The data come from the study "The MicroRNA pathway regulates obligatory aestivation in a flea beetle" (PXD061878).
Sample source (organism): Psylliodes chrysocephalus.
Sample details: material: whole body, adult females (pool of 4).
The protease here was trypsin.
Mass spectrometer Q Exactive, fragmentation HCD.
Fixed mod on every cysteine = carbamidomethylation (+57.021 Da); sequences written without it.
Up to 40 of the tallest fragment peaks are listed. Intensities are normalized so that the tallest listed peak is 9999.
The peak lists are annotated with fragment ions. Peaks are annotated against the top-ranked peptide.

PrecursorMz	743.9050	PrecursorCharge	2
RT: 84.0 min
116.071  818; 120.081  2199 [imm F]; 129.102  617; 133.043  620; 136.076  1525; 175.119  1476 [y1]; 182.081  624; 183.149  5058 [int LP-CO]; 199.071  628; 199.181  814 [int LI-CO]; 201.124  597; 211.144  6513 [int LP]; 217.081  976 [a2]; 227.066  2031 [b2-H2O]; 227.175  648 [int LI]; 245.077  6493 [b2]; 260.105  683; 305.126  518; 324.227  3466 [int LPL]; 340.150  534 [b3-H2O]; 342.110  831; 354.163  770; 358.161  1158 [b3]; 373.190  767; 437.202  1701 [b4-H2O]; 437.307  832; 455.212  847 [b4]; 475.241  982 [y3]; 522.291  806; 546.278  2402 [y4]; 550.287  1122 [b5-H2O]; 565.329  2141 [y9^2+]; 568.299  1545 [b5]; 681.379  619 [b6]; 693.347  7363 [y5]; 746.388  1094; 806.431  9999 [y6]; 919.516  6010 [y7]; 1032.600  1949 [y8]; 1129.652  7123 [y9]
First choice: EDLPLIIFANWR
P(correct): 0.99
Modified residues: none
Elemental formula: C71H107N17O18
Calculated monoisotopic mass: 1485.7980 Da
Precursor error: -1.7 ppm
Cleavages seen: 9 of 11
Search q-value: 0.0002